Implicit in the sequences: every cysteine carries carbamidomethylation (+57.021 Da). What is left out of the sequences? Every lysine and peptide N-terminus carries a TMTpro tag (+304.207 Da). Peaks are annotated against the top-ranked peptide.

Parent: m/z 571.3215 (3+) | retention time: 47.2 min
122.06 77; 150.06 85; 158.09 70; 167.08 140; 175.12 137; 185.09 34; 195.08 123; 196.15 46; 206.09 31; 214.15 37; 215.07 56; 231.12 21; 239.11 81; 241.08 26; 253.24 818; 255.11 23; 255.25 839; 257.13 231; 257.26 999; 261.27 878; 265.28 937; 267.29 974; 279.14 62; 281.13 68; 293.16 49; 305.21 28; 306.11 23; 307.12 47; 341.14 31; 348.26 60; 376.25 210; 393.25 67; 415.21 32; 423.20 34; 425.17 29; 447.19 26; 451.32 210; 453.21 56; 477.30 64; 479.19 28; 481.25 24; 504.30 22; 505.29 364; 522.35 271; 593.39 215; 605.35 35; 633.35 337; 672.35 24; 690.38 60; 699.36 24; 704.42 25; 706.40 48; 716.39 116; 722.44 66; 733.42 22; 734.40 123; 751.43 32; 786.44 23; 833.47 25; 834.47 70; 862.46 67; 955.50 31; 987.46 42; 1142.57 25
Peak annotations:
451.32 y1
522.35 y2
593.39 y3
722.44 y4
376.25 b1
505.29 b2
633.35 b3
734.40 b4
862.46 b5
704.42 y4-H2O
833.47 y5-NH3
716.39 b4-H2O
348.26 a1
477.30 a2
605.35 a3
706.40 a4
834.47 a5
305.21 tag ion
What it could be:
  AEQTQQEAAK	0.99
Modifications: only the fixed ones | Formula: C60[13C]14H124N16[15N]4O25 | Calculated mass: 1710.9398 Da | Explained intensity: 24% | Backbone bonds with an ion: 9 of 9 | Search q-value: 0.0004 | Precursor neutral mass: 1710.943 Da | Stretches of unproven order: none

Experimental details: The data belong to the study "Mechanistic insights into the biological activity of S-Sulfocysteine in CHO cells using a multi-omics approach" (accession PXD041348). The material is from Cricetulus griseus. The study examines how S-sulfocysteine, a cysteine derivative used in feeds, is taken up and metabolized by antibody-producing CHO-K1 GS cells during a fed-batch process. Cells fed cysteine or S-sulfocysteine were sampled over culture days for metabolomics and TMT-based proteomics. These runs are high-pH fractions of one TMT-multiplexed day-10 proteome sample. Proteins were proteolysed with trypsin. The instrument used was timsTOF Pro.